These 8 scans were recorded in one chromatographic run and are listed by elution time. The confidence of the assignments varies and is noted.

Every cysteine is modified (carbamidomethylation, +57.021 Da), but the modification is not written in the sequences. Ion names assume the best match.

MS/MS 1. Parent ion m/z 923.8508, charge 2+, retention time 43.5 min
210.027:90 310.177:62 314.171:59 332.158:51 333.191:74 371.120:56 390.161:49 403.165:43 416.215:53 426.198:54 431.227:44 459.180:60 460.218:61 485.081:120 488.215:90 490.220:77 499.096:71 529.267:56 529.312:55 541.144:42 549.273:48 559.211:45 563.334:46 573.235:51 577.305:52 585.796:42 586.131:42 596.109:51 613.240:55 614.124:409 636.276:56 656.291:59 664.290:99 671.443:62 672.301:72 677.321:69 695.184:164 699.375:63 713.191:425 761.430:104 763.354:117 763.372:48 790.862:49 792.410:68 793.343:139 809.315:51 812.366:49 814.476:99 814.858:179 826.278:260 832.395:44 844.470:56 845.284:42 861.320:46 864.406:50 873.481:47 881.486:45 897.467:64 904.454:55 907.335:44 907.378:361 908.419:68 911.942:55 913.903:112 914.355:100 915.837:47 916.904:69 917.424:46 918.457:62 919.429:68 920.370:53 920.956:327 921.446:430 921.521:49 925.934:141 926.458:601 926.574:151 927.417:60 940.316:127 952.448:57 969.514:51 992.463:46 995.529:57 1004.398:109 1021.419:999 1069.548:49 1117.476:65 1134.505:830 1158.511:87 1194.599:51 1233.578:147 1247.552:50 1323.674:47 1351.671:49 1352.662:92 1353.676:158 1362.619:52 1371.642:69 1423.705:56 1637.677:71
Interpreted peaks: nothing assigned
Candidate: unknown

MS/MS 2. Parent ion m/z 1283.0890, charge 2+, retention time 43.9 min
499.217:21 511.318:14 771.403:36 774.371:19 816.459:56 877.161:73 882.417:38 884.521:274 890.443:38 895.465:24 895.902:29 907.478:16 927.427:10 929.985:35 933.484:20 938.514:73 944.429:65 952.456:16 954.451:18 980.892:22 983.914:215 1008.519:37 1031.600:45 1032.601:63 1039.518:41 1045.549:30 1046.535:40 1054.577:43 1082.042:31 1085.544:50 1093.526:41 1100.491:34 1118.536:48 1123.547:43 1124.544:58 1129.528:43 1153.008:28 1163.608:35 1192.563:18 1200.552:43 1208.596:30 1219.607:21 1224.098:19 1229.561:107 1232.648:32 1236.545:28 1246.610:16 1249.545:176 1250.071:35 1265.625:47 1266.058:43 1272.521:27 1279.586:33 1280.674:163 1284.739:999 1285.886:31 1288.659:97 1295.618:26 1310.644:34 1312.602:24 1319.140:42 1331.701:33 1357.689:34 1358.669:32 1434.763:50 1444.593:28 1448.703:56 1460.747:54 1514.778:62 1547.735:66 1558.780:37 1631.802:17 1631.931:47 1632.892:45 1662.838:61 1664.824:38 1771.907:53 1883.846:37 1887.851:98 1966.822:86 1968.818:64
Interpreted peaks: 933.484 -> y7+ | 1163.608 -> y9+ | 1448.703 -> y12+ | 1662.838 -> y14+
Candidate: AITEEEDDVDVADMVVESWEKR
Confidence: 50%
Competing matches: DSNCWNSPSGM[Oxidation]GFMIRGKTYLK (confidence 15%)
The evidence is split between these peptides.

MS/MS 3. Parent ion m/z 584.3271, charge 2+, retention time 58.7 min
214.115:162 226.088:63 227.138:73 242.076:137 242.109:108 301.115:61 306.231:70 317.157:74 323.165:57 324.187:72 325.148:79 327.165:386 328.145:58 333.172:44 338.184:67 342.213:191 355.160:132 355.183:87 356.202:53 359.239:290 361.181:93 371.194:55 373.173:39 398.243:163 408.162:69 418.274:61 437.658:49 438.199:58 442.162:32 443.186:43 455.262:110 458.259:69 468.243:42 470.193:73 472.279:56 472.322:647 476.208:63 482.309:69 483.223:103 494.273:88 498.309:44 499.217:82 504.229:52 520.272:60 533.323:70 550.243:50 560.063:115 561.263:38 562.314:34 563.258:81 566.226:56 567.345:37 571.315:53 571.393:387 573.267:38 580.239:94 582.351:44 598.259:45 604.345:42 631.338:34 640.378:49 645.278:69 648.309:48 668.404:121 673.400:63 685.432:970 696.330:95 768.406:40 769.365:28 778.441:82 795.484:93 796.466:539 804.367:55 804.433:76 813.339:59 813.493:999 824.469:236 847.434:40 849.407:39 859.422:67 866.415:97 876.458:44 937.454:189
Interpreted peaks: nothing assigned
Candidate: no confident match

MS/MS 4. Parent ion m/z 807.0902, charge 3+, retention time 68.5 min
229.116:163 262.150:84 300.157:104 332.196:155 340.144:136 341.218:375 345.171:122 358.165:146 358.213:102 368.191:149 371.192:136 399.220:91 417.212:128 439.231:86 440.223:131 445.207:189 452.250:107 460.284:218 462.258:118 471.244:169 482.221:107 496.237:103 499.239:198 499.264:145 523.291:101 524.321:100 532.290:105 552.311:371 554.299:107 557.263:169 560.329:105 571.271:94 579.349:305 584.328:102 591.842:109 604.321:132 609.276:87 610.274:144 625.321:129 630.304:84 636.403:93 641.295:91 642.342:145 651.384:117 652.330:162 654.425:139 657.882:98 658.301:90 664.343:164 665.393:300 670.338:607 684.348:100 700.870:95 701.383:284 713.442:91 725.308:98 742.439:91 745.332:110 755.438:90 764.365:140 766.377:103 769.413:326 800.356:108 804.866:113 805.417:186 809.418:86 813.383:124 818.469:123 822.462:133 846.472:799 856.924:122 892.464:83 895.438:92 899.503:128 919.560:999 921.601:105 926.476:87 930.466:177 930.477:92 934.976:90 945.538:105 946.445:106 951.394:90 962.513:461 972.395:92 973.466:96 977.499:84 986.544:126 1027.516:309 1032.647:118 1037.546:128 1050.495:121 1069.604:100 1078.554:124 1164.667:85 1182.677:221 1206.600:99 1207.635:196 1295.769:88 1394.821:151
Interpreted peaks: 822.462 -> y7+ | 769.413 -> y13++ | 962.513 -> y16++ | 229.116 -> b2+ | 625.321 -> b6+ | 499.239 -> b9++ | 1207.635 -> b11+ | 604.321 -> b11++ | 805.417 -> y7-NH3+
Candidate: LDPVAEEKDIPFSRLYGSNLR
Confidence: 40%

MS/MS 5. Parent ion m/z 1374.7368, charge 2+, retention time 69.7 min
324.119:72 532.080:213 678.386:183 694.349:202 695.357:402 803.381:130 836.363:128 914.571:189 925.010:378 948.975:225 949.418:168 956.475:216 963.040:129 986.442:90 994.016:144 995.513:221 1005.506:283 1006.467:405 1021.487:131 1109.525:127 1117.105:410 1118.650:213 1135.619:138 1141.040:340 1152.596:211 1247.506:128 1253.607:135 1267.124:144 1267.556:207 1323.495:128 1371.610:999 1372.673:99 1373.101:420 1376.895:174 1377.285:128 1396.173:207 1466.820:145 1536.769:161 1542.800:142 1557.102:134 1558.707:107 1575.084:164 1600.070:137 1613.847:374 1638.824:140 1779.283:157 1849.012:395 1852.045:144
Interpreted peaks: nothing assigned
Candidate: unassigned

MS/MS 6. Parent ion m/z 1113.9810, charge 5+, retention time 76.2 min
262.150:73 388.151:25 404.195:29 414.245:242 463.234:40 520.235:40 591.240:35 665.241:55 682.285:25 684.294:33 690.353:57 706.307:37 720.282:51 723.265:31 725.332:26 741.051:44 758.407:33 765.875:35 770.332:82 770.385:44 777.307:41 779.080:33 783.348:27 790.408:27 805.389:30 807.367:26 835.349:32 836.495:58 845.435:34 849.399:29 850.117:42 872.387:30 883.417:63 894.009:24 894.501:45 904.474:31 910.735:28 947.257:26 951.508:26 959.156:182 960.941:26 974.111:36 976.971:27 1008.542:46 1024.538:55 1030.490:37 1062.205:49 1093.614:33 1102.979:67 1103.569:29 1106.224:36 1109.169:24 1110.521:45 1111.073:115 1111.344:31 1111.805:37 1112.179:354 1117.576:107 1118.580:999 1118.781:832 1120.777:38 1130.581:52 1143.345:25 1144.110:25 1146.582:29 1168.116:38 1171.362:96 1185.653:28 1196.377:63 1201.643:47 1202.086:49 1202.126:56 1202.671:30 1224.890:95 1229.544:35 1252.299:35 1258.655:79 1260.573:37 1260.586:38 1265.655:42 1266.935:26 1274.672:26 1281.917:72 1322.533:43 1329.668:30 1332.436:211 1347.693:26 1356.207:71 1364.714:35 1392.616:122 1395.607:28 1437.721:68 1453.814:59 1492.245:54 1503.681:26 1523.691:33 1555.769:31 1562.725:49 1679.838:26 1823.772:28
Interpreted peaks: nothing assigned
Candidate: no confident match

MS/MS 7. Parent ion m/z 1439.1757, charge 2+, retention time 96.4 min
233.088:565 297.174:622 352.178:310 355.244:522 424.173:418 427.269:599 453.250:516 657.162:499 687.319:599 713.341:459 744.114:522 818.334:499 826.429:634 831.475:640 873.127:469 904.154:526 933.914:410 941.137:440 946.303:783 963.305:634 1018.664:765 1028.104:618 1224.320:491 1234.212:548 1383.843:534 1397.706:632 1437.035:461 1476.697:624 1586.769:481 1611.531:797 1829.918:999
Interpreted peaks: nothing assigned
Candidate: no reliable match

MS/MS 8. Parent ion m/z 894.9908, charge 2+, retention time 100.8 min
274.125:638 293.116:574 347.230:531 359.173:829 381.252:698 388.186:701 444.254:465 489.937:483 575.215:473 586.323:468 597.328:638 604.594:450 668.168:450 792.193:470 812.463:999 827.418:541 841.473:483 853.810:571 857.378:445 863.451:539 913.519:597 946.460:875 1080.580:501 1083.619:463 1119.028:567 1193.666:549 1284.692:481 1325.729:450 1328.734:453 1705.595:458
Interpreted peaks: nothing assigned
Candidate: unassigned

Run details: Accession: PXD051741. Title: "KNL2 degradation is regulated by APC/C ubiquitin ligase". The sample under study is from Arabidopsis thaliana. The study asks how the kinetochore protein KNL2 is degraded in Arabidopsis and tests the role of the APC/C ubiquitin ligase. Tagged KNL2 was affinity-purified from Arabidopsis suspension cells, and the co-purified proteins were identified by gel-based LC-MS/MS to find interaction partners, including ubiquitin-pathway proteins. Sample conditions: extract: IgG bead affinity purification, in-gel tryptic digest. Protease for the digest: trypsin. Acquisition instrument: maXis.